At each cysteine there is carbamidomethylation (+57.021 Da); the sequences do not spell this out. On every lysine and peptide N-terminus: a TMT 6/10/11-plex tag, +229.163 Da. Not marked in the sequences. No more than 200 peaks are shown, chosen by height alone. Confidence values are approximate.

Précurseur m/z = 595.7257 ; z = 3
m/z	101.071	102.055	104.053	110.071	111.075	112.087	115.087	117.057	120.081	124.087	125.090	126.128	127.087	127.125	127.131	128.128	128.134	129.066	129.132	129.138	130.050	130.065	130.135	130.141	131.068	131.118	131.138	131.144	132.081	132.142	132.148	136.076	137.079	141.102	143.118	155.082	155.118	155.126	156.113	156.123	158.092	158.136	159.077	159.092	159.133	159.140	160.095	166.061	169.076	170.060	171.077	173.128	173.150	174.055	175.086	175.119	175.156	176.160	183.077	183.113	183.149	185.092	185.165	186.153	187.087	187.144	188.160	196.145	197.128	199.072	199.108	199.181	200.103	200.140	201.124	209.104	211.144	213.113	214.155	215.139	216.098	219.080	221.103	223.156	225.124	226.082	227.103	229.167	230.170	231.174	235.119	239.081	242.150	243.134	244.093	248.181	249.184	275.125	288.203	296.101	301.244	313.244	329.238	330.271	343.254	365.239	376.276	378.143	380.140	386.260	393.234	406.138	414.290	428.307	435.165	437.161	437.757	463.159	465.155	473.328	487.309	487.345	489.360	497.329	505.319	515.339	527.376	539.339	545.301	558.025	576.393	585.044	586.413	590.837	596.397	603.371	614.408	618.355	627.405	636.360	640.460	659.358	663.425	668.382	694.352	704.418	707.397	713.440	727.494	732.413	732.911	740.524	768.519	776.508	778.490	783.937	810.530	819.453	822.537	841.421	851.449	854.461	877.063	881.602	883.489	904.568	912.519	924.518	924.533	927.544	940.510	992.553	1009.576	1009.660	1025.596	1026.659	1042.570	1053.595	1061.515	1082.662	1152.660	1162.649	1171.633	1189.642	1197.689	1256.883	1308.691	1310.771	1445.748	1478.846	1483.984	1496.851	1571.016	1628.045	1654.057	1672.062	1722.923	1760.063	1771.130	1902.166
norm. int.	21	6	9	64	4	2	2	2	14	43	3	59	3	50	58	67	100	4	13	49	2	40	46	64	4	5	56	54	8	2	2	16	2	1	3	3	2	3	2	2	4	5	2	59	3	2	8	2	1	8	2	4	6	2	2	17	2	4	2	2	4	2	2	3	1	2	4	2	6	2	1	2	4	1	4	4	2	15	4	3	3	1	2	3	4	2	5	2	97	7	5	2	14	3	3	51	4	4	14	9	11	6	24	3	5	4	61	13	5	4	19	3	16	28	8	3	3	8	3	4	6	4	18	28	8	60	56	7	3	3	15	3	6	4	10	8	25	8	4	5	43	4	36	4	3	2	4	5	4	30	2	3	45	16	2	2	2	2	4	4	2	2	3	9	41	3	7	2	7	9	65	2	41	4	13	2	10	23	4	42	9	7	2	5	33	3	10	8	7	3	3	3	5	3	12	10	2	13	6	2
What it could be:
1. LALIQLQISSIK - secure, 99%
Formula: C77[13C]8H151N17[15N]2O21 | Theoretical neutral mass: 1784.1541 Da | Error: +0.7 ppm | Explained intensity: 43% | From protein: Omega-amidase NIT2 (NIT2, Q9NQR4) | Protein positions: 6-17 | Measured neutral mass: 1784.155 Da | Order not shown by the fragments: none
What each peak is: tag reporter at 128.134, cleaved tag at 230.170, tag reporter at 128.128, tag reporter at 130.141, y1 at 376.276, tag reporter at 126.128, tag reporter at 127.131, b3 at 527.376, tag reporter at 131.138, tag reporter at 131.144, tag reporter at 127.125, tag reporter at 129.138, tag reporter at 130.135, b5 at 768.519, b4 at 640.460, y4 at 663.425, imm. Q at 101.071, y2 at 489.360, b2 at 414.290, y5 at 776.508, y3 at 576.393, tag reporter at 129.132, b6 at 881.602, cleaved tag isotope at 231.174, b1 at 343.254, b7 at 1009.660, y6 at 904.568, a5 at 740.524, tag reporter isotope at 132.142, tag reporter isotope at 132.148

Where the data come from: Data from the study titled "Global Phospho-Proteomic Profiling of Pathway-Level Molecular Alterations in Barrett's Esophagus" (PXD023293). Material from Homo sapiens was analysed. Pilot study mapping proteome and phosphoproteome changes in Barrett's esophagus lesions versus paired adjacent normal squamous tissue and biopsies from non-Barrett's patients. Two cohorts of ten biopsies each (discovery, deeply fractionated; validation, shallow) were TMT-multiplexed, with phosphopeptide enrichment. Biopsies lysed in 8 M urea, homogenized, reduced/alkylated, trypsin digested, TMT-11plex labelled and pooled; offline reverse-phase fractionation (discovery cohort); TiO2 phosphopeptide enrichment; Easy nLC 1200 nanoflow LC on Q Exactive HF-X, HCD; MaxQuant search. The sample: material: esophageal biopsy; multiplexed: Barrett's esophagus, paired adjacent normal and non-Barrett's control biopsies. Digested with trypsin. The data come from Q Exactive HF-X. Multiply charged fragments may be listed at their singly charged m/z, since the data were charge-deconvoluted.